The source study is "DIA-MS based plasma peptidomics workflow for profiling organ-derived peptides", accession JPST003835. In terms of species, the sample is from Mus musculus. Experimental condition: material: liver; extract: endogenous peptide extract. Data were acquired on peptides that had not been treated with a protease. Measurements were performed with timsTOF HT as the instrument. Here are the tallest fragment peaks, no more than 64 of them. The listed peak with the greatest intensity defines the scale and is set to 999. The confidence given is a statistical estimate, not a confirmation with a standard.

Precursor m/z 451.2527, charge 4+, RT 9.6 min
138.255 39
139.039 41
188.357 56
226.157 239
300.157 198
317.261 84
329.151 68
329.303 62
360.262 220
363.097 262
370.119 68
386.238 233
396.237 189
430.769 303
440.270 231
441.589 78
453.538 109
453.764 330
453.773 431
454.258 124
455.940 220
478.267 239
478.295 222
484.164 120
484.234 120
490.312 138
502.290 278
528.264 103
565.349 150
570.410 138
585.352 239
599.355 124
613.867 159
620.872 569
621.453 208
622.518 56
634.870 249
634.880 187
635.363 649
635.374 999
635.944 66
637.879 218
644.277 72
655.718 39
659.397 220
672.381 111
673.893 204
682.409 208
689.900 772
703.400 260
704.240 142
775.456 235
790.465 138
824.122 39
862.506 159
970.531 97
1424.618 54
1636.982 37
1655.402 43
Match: AARPVSRPAPPPAHPPPS [90%]
Mods: none
Monoisotopic mass: 1800.9747 Da
Error: +3.9 ppm
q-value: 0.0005
Measured neutral mass: 1800.982 Da
Ions assigned:
138.255 39 ?
139.039 41 ?
188.357 56 ?
226.157 239 ?
300.157 198 y3
317.261 84 ?
329.151 68 ?
329.303 62 ?
360.262 220 ?
363.097 262 ?
370.119 68 ?
386.238 233 ?
396.237 189 b4
430.769 303 ?
440.270 231 ?
441.589 78 ?
453.538 109 ?
453.764 330 b9++
453.773 431 ?
454.258 124 ?
455.940 220 ?
478.267 239 ?
478.295 222 ?
484.164 120 ?
484.234 120 ?
490.312 138 ?
502.290 278 b10++
528.264 103 ?
565.349 150 ?
570.410 138 ?
585.352 239 ?
599.355 124 b12++
613.867 159 ?
620.872 569 ?
621.453 208 ?
622.518 56 ?
634.870 249 b13++
634.880 187 ?
635.363 649 ?
635.374 999 ?
635.944 66 ?
637.879 218 ?
644.277 72 ?
655.718 39 ?
659.397 220 ?
672.381 111 ?
673.893 204 ?
682.409 208 ?
689.900 772 ?
703.400 260 b14++
704.240 142 ?
775.456 235 ?
790.465 138 ?
824.122 39 ?
862.506 159 ?
970.531 97 ?
1424.618 54 ?
1636.982 37 ?
1655.402 43 ?